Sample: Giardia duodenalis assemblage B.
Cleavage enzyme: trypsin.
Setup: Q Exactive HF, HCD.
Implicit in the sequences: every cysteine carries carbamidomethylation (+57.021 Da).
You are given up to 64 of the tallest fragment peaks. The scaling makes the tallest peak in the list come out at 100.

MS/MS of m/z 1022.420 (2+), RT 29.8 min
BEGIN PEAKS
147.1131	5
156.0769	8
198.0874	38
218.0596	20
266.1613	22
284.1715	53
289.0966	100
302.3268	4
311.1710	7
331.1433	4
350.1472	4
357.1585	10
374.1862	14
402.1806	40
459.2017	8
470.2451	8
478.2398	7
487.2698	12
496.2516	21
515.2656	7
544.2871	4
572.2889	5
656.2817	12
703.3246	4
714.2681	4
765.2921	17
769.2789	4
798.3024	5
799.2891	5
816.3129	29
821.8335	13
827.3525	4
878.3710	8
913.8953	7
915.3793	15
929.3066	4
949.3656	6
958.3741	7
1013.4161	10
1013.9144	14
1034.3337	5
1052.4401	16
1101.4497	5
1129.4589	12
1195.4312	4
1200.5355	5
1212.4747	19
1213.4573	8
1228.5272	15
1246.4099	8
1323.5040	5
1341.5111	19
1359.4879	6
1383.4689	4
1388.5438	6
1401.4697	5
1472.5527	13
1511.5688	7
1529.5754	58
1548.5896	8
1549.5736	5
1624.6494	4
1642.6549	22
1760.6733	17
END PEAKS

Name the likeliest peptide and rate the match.
GCALLGMECHVCCPDHK [99%]

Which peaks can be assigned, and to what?
147.11 [y1], 218.06 [b2], 266.16 [y2-18], 284.17 [y2], 289.10 [b3], 350.15 [internal-PDH], 374.19 [a4], 402.18 [b4], 478.24 [y4-18], 487.27 [a5], 496.25 [y4], 515.27 [b5], 544.29 [a6], 572.29 [b6], 656.28 [y5], 703.32 [b7], 765.29 [y12(2+)], 798.30 [y6-18], 799.29 [y6-17], 816.31 [y6], 821.83 [y13(2+)], 878.37 [y14(2+)], 913.90 [y15(2+)], 915.38 [y7], 949.37 [b16(2+)], 1013.42 [precursor-18(2+)], 1013.91 [precursor-17(2+)], 1052.44 [y8], 1129.46 [b10], 1200.54 [a11], 1212.47 [y9], 1228.53 [b11], 1323.50 [y10-18], 1341.51 [y10], 1472.55 [y11], 1511.57 [y12-18], 1529.58 [y12], 1548.59 [b13], 1624.65 [y13-18], 1642.65 [y13], 1760.67 [b15]

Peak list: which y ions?
y1, y2, y4, y5, y6, y7, y8, y9, y10, y11, y12, y13, y14 and y15.

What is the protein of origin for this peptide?
ornithine carbamoyltransferase (QR46_4600, A0A132NMX2), residues 198 to 214.